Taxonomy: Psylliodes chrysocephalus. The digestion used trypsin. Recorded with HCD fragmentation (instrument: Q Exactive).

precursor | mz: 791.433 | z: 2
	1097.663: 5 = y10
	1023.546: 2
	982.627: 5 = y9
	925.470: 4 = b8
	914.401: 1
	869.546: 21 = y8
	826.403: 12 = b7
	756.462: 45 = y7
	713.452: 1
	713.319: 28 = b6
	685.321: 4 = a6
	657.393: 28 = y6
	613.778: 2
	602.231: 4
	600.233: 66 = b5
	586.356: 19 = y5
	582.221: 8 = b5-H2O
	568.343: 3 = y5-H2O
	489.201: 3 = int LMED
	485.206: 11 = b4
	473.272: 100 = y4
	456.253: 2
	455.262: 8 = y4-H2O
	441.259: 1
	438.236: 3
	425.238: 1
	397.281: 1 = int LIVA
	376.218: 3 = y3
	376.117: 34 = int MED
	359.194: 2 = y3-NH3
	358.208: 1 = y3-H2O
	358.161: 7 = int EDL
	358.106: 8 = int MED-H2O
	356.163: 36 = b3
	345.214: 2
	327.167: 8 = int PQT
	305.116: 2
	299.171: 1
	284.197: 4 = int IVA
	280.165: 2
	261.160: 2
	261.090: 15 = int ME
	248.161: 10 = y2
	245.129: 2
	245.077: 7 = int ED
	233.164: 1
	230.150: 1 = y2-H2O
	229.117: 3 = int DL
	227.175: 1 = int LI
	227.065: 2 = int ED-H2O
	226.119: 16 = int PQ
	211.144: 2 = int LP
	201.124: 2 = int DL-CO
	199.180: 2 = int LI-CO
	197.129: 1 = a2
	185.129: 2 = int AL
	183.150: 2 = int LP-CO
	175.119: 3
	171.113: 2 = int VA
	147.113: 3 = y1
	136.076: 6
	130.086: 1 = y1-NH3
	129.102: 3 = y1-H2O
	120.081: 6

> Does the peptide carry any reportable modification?
Yes. Reportable: cyclisation to pyroglutamate on the N-terminus.

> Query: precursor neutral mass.
M = (m/z − 1.00728) × 2 = 1580.851 Da.

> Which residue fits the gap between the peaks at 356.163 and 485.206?
The gap is 129.043, which matches glutamate (E), residue mass 129.043.

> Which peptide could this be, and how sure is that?
(pyro)-QLMEDLIVALPQTK - 99%

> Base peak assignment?
mz=473.272; ion=y4; description=the last 4 residues (PQTK), charge 1+

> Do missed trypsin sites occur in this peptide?
No, none.